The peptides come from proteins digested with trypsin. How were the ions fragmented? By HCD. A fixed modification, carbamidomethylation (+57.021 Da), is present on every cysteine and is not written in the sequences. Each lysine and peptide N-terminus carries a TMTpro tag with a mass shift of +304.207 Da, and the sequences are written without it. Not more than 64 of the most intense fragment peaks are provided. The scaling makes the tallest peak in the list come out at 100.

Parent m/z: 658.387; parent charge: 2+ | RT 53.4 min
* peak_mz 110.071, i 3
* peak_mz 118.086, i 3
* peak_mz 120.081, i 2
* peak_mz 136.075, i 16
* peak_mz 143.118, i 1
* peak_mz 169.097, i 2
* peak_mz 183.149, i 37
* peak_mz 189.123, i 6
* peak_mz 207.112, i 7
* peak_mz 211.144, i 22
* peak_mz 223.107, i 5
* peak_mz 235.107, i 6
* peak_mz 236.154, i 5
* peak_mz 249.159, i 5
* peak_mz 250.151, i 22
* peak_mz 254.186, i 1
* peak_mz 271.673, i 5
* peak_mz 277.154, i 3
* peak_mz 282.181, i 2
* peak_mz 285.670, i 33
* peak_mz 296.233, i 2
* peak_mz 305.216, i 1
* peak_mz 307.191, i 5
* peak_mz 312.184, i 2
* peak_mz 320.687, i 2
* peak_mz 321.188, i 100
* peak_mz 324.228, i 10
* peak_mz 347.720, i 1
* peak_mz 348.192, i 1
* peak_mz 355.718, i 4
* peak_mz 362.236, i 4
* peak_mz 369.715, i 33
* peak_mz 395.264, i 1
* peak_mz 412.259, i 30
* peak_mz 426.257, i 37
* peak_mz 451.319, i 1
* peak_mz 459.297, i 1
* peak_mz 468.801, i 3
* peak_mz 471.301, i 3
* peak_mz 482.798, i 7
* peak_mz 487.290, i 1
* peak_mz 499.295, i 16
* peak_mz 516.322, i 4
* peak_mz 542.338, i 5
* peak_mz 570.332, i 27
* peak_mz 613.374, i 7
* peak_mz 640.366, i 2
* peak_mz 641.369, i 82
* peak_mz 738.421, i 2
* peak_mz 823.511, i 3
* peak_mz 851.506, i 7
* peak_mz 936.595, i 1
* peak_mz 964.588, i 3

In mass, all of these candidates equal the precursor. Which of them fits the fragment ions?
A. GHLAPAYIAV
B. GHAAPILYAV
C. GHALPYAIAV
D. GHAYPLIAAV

B

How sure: 99%
Identified fragments: 641.37 b4 | 426.26 b6 2+ | 183.15 internal PI-CO | 369.72 b5 2+ | 570.33 b3 | 211.14 internal PI | 136.08 Imm-Y | 499.30 b2 | 324.23 internal PIL | 482.80 b7 2+ | 613.37 a4 | 207.11 internal YA-CO | 851.51 b6 | 235.11 internal YA | 189.12 y2 | 542.34 a3 | 249.16 internal LY-CO | 362.24 b1 | 471.30 a2 | 823.51 a6 | 277.15 internal LY | 964.59 b7 | 110.07 Imm-H | 118.09 y1 | 738.42 b5 | 282.18 internal API | 169.10 internal AP | 305.22 intact tag | 348.19 internal LYA | 487.29 internal PILY | 936.60 a7 | 395.26 internal APIL